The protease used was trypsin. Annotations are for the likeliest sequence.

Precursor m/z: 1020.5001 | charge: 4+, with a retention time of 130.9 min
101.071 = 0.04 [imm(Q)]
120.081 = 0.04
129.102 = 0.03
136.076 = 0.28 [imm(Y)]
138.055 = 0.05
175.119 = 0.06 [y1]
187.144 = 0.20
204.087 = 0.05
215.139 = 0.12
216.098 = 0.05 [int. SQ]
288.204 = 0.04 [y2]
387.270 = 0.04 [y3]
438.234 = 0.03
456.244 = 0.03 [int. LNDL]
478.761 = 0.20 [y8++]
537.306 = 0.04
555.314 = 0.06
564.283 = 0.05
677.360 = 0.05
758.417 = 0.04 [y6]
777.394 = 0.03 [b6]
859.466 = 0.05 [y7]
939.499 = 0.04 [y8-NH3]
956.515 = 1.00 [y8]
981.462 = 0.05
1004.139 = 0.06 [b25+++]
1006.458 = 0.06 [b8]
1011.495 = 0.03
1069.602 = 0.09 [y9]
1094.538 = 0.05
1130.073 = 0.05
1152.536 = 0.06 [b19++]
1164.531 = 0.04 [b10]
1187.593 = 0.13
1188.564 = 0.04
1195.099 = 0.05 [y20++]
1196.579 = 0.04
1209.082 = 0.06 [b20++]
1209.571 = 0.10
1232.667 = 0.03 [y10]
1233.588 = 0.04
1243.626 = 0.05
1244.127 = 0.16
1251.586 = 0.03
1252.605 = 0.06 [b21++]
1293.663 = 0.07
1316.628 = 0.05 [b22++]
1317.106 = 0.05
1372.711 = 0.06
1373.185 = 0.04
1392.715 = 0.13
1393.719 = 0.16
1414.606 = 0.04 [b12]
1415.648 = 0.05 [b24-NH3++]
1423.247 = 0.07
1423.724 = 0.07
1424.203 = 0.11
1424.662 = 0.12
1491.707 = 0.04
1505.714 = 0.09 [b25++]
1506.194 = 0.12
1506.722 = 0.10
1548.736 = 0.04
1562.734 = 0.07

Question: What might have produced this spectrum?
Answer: SREYQLNDSASYYLNDLDRISQTNYIPTQQDVLR [near certain]

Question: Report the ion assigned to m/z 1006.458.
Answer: That's b8 at m/z 1006.458, in other words the first 8 residues (SREYQLND), charge 1+.

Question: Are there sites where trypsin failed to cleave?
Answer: The chain stayed uncut after R2 and R19, which makes 2.